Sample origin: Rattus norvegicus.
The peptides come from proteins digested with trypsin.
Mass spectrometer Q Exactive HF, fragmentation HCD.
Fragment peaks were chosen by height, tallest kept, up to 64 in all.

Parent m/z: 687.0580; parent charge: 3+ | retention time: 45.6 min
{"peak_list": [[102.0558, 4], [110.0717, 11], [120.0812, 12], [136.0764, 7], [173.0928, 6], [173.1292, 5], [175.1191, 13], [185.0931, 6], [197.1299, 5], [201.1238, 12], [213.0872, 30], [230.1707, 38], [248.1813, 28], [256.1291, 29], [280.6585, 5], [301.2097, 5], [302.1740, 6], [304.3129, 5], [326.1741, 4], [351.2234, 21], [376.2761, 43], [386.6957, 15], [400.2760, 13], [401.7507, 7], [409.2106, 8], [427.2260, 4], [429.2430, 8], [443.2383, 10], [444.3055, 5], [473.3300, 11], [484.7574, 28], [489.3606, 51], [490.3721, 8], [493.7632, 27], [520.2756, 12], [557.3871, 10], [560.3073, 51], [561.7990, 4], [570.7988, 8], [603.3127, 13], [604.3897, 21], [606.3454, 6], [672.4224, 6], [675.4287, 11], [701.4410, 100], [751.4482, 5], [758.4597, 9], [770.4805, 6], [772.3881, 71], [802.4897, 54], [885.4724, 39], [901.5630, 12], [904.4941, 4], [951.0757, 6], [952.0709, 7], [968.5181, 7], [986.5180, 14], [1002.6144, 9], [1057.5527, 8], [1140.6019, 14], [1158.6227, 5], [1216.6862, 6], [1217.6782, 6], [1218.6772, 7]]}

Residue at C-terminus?
Lysine (K).

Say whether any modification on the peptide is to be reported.
Yes. To be listed: a TMT 6/10/11-plex tag on the N-terminus, carbamidomethylation on C3 and a TMT 6/10/11-plex tag on K15.

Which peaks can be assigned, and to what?
376.2761 (y1) | 489.3606 (y2) | 604.3897 (y3) | 701.4410 (y4) | 351.2234 (y4^2) | 802.4897 (y5) | 401.7507 (y5^2) | 901.5630 (y6) | 1002.6144 (y7) | 301.2097 (b1) | 400.2760 (b2) | 560.3073 (b3) | 772.3881 (b5) | 885.4724 (b6) | 986.5180 (b7) | 1057.5527 (b8) | 1158.6227 (b9) | 968.5181 (b7-H2O) | 1140.6019 (b9-H2O) | 173.0928 (internal TA) | 173.1292 (internal TV-CO) | 185.0931 (internal PD-CO) | 201.1238 (internal TV) | 213.0872 (internal PD) | 302.1740 (internal TVT) | 326.1741 (internal PDI) | 230.1707 (cleaved tag)

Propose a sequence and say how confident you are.
[TMT6plex]-AVC[Carbamidomethyl]PDITATVTPDLK[TMT6plex]
How sure: 99%
Could also be: none